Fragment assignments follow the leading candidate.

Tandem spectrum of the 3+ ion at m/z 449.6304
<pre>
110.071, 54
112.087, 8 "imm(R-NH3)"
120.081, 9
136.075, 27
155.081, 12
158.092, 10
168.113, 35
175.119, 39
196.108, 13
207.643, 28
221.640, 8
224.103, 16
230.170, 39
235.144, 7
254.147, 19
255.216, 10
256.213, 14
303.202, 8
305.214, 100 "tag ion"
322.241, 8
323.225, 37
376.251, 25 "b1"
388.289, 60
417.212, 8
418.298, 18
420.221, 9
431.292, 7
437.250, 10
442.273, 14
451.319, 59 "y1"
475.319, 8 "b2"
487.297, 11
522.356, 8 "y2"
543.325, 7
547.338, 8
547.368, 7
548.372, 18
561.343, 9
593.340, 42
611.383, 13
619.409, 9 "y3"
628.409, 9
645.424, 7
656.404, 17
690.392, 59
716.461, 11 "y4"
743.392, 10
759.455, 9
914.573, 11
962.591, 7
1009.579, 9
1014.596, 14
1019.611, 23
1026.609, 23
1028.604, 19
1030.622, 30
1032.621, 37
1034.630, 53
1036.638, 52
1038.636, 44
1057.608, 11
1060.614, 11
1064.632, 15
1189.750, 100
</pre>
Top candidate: (tmtpro)-AVRPPAK(tmtpro) [strong]
Mods: a TMTpro tag on the N-terminus and a TMTpro tag on K7
Precursor error: +0.2 ppm
Share of listed intensity explained: 16%
Species: Mus musculus
Observed mass: 1345.869 Da
Order taken from the database: none

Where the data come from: The specimen is from Mus musculus. Recorded for this sample: material: chondrocytes; extract: total protein (unenriched); fraction: 02. The peptides come from proteins digested with trypsin. MS instrument: Orbitrap Fusion Lumos.